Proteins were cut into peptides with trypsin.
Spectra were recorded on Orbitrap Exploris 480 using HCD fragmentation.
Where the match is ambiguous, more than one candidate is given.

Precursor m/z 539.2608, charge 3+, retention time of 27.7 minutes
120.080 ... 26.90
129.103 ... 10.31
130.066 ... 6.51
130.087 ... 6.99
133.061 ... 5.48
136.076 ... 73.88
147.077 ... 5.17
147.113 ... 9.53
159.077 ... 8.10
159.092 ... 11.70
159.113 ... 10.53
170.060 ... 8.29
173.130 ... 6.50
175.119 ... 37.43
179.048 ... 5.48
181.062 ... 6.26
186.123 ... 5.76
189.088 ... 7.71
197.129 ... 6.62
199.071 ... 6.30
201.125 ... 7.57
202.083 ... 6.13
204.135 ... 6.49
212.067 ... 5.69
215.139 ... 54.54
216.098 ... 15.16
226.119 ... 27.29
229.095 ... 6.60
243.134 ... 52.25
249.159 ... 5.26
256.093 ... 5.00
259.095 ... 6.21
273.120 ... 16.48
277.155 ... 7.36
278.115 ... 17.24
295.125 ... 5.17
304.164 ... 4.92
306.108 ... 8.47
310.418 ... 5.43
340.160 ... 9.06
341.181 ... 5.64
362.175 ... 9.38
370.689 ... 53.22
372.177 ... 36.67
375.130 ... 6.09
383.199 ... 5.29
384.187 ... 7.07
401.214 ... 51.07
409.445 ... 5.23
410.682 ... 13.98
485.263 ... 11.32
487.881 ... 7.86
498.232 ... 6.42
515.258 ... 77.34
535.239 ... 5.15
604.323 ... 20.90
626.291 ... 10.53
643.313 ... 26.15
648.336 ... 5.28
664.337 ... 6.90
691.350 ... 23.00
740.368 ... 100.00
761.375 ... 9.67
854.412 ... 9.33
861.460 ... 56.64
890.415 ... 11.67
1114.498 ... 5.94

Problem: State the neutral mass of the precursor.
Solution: Mass (neutral) 1614.761 Da, computed as (m/z − 1.00728) × 3.

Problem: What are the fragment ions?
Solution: 175.119 y1, 304.164 y2, 401.214 y3, 515.258 y4, 643.313 y5, 740.368 y6, 370.689 y6^2, 854.412 y7, 243.134 b2, 372.177 b3, 485.263 b4, 384.187 y3-17, 498.232 y4-17, 626.291 y5-17, 362.175 y6-17^2, 1114.498 y9-17, 215.139 a2, 226.119 int. PQ, 229.095 int. NN, 249.159 int. LY-28, 277.155 int. LY, 278.115 int. YN, 340.160 int. NPQ, 535.239 int. EELY, 136.076 imm(Y)

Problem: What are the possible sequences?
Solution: IEELYNNPQNPER
Match confidence: very strong

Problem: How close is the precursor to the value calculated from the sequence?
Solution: The theoretical value, m/z 539.2619, yields a relative error of -2.0 ppm.

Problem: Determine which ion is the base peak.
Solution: m/z 740.368 is labelled y6, which refers to the last 6 residues (PQNPER), charge 1+.

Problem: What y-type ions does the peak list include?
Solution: y1, y2, y3, y4, y5, y6 and y7.